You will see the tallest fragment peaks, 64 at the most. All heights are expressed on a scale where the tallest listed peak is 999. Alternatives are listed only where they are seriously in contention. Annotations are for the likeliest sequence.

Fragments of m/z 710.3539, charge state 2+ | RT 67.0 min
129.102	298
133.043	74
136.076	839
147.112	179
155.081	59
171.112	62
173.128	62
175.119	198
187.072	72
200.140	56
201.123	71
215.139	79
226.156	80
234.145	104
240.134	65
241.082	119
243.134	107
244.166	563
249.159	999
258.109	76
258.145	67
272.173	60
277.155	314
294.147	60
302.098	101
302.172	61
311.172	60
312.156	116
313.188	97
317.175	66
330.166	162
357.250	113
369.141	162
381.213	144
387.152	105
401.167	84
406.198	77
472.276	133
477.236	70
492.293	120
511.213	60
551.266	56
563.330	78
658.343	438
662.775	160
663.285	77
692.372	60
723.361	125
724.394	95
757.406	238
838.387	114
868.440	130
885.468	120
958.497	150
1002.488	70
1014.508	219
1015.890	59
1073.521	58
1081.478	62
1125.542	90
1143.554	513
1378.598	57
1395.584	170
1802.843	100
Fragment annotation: [(147.11, "y1"), (244.17, "y2"), (357.25, "y3"), (472.28, "y4"), (658.34, "y6"), (757.41, "y7"), (885.47, "y8"), (1014.51, "y9"), (1143.55, "y10"), (277.16, "b2"), (406.20, "b3"), (129.10, "y1-H2O"), (226.16, "y2-H2O"), (868.44, "y8-NH3"), (1125.54, "y10-H2O"), (249.16, "a2"), (187.07, "internal GE"), (215.14, "internal LE-CO"), (243.13, "internal LE"), (258.11, "internal EQ"), (302.10, "internal GED"), (369.14, "internal EEQ-H2O"), (387.15, "internal EEQ"), (401.17, "internal VGED"), (136.08, "Y immonium")]
Possible peptides:
1) YLEEQVGEDLPK, 0.99
Precursor error: +0.2 ppm | Matched intensity: 64% | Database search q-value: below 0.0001 | Protein match: Phosphoenolpyruvate carboxykinase [GTP] (g.30617, A0A1B6EVH1) | Position in protein: 494-505 | Observed mass: 1418.693 Da | Residues whose order the peaks leave open: Y1-L2, G7-E8
Likely interfering peptide: GVTVC(cam)HMHTEGDAPYTNEDC(cam)AGIFR, charge 4, m/z 710.06; its peaks: y1 175.12, b3 258.15, y4 492.29, y5 563.33, y6 723.36, y7 838.39, y9 1081.48, b13 1395.58

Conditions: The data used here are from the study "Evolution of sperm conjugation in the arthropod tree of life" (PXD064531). Protease for the digest: trypsin. Mass spectrometer used: Orbitrap Fusion Lumos.